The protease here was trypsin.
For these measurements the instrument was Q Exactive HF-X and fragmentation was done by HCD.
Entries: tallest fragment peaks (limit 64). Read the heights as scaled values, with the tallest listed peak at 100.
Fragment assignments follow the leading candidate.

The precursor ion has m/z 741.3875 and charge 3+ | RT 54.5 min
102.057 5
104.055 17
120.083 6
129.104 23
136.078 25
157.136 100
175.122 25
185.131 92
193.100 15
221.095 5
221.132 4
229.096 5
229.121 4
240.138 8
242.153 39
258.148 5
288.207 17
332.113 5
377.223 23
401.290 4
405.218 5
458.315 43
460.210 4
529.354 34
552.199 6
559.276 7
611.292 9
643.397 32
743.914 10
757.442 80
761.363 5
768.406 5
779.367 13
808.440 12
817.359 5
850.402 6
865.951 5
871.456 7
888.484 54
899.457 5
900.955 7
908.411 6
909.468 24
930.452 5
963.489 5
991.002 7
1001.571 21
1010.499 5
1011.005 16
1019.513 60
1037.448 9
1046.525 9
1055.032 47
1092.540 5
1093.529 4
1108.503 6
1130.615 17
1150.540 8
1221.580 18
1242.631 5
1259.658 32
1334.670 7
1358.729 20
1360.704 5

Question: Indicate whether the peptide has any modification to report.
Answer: No modifications to list.

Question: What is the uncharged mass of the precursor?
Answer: 2221.141 Da. Working: subtract the proton mass 1.00728 from the m/z, then multiply by 3.

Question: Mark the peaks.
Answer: 102.057 imm. E | 104.055 imm. M | 136.078 imm. Y | 157.136 a2+ | 175.122 y1+ | 185.131 b2+ | 193.100 int(GY-CO) | 221.095 int(GY) | 229.096 int(NN) | 229.121 int(VE) | 240.138 int(EK-H2O) | 242.153 b3+ | 258.148 int(EK) | 288.207 y2+ | 332.113 int(SDE) | 377.223 a4+ | 401.290 y3+ | 405.218 b4+ | 458.315 y4+ | 460.210 int(SDEK) | 529.354 y5+ | 611.292 b11++ | 643.397 y6+ | 743.914 y13++ | 757.442 y7+ | 808.440 y14++ | 865.951 y15++ | 871.456 y8-NH3+ | 888.484 y8+ | 900.955 y16-NH3++ | 909.468 y16++ | 963.489 b9+ | 991.002 y17++ | 1001.571 y9+ | 1010.499 y18-H2O++ | 1011.005 y18-NH3++ | 1019.513 y18++ | 1046.525 y19-NH3++ | 1055.032 y19++ | 1092.540 b10+ | 1130.615 y10+ | 1221.580 b11+ | 1242.631 y11-NH3+ | 1259.658 y11+ | 1334.670 b12+ | 1358.729 y12+

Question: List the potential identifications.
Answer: IAGYSDEKVEELMNNAGIIR - 0.99

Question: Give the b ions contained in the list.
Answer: b2, b3, b4, b9, b10, b11 and b12.

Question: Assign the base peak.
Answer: The ion observed at m/z 157.136 is a2+. It represents the first 2 residues (IA), charge 1+, minus CO.